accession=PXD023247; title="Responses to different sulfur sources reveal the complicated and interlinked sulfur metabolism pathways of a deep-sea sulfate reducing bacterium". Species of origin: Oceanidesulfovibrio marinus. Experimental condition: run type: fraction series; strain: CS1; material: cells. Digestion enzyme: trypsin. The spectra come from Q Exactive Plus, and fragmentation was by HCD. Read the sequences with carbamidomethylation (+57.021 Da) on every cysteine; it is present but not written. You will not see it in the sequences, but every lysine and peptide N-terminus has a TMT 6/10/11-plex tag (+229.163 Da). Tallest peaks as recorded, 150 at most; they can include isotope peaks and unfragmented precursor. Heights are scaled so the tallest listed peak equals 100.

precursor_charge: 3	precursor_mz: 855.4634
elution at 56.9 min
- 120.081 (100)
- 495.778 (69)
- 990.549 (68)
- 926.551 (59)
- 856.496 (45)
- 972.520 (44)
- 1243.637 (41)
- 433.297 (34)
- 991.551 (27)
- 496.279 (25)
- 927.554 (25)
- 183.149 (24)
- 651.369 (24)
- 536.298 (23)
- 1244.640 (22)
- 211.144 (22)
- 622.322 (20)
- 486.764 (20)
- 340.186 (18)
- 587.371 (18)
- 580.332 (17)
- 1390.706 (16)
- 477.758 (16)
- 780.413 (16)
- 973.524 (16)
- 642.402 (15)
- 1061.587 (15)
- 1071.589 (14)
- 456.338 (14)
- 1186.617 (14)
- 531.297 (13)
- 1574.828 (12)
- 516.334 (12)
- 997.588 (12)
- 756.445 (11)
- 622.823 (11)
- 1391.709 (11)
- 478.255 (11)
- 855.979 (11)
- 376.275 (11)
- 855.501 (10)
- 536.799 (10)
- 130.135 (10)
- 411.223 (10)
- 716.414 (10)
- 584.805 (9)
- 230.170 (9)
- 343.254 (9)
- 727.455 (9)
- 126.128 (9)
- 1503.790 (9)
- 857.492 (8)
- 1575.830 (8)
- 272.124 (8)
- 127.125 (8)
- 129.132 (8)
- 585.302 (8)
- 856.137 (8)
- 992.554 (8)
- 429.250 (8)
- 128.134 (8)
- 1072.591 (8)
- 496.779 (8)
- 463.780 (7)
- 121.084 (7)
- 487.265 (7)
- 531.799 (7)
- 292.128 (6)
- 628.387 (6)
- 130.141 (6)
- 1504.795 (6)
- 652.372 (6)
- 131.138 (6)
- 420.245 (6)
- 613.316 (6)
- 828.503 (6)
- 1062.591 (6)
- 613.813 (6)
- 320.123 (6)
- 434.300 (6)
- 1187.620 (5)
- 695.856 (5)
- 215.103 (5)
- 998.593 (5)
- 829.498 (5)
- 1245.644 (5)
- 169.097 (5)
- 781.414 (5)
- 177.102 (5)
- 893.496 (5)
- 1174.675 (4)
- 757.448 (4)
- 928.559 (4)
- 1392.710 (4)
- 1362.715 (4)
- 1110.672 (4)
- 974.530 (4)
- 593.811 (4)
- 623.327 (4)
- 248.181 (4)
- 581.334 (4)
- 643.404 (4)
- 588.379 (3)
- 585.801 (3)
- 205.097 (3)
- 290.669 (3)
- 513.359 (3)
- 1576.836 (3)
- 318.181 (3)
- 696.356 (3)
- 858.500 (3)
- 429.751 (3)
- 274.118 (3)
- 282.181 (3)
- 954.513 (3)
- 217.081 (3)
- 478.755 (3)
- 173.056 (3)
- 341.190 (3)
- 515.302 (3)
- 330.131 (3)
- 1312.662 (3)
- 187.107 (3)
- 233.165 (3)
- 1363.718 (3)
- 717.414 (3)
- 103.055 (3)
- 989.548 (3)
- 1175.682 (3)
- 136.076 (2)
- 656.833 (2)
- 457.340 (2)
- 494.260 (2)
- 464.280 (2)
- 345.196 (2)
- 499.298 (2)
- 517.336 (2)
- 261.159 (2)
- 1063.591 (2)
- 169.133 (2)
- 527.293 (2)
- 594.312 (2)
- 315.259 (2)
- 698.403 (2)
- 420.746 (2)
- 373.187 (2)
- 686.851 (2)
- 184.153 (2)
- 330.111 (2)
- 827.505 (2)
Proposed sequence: LLGENTDVDGFLAPLEAM[+15.9949]GK
Conf.: very high, 99%
Modified residues: oxidation on M18
Chemical formula: C108[13C]8H188N24[15N]2O36S
Calculated monoisotopic mass: 2563.3609 Da
Explained intensity: 78%
Backbone bonds with an ion: 18 of 19
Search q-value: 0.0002
Protein's organism: Oceanidesulfovibrio marinus
Marked peaks:
ion	m/z
immonium F	120.081
immonium F 13C	121.084
reporter ion	126.128
reporter ion	127.125
reporter ion	128.134
reporter ion	129.132
reporter ion	130.135
reporter ion	130.141
reporter ion	131.138
int AP	169.097
int DG	173.056
int GF-CO	177.102
int PL-CO	183.149
int PL-CO 13C	184.153
int DV-CO	187.107
int GF	205.097
int PL	211.144
int DV	215.103
int TD	217.081
cleaved tag	230.170
int FL-CO	233.165
int FL	261.159
int VDG	272.124
int LAP	282.181
y3++	290.669
a1+	315.259
int GFL	318.181
int DGF	320.123
int DVD	330.131
int PLE	340.186
int PLE 13C	341.190
b1+	343.254
y1+	376.275
int APLE	411.223
int FLAP	429.250
y2+	433.297
y2+ 13C	434.300
b2+	456.338
b2+ 13C	457.340
y7-CH4SO++	463.780
y7-CH4SO++ 13C	464.280
y7++	495.778
y7++ 13C	496.279
y7++ 13C2	496.779
y8-CH4SO++	499.298
b3+	513.359
y3-CH4SO+	516.334
y3-CH4SO+ 13C	517.336
y8++	531.297
y8++ 13C	531.799
y3+	580.332
y3+ 13C	581.334
y4-CH4SO+	587.371
y4-CH4SO+ 13C	588.379
b4+	642.402
b4+ 13C	643.404
y4+	651.369
y4+ 13C	652.372
y5-CH4SO+	716.414
y5-CH4SO+ 13C	717.414
b5+	756.445
b5+ 13C	757.448
y5+	780.413
y5+ 13C	781.414
y6-CH4SO+	829.498
y6+	893.496
y7-CH4SO+	926.551
y7-CH4SO+ 13C	927.554
y7-CH4SO+ 13C2	928.559
b7-H2O+	954.513
b7+	972.520
b7+ 13C	973.524
b7+ 13C2	974.530
y7+	990.549
y7+ 13C	991.551
y7+ 13C2	992.554
y8-CH4SO+	997.588
y8-CH4SO+ 13C	998.593
y8+	1061.587
y8+ 13C	1062.591
y8+ 13C2	1063.591
b8+	1071.589
b8+ 13C	1072.591
y9-CH4SO+	1110.672
y9+	1174.675
y9+ 13C	1175.682
b9+	1186.617
b9+ 13C	1187.620
b10+	1243.637
b10+ 13C	1244.640
b10+ 13C2	1245.644
a11+	1362.715
a11+ 13C	1363.718
b11+	1390.706
b11+ 13C	1391.709
b11+ 13C2	1392.710
b12+	1503.790
b12+ 13C	1504.795
b13+	1574.828
b13+ 13C	1575.830
b13+ 13C2	1576.836